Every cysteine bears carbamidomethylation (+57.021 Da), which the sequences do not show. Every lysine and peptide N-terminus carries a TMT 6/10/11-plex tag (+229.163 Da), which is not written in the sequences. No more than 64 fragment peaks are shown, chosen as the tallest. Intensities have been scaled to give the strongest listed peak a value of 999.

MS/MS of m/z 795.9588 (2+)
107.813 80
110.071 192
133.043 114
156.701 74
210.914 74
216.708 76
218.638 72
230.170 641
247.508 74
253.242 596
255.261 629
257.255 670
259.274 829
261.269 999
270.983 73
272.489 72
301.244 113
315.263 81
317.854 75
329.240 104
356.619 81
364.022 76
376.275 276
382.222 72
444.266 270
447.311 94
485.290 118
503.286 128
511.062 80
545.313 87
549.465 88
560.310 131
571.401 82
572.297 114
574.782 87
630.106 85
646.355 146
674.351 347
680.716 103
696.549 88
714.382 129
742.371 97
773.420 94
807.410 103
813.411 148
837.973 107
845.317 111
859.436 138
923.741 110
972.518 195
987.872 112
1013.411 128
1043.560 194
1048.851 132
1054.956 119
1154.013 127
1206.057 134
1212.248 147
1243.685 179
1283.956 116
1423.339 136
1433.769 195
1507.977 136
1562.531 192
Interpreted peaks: {"whole tag": 230.170, "b4": 674.351, "y1": 376.275, "b2": 444.266, "b7": 972.518, "b8": 1043.560, "b6": 859.436, "a1": 301.244, "b1": 329.240, "y2": 447.311, "b3": 545.313}
Interpretation: VDTEGQIATAK
P(correct): 0.99
Modifications: only the fixed ones
Molecular formula: C63[13C]8H121N15[15N]2O23
Mass error: +0.0 ppm
Matched intensity: 21%
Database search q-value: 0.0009
Order not shown by the fragments: G5-Q6

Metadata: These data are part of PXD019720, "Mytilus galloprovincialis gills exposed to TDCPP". The sample was prepared from Mytilus galloprovincialis. The sample: run type: fraction series; material: gills; mixed conditions: control, solvent control (acetone) and TDCPP 10 µg/L at 7 and 28 days; extract: high pH reversed-phase peptide fraction; fraction: fraction 3. Cleavage enzyme: trypsin. The instrument was LTQ Orbitrap Elite.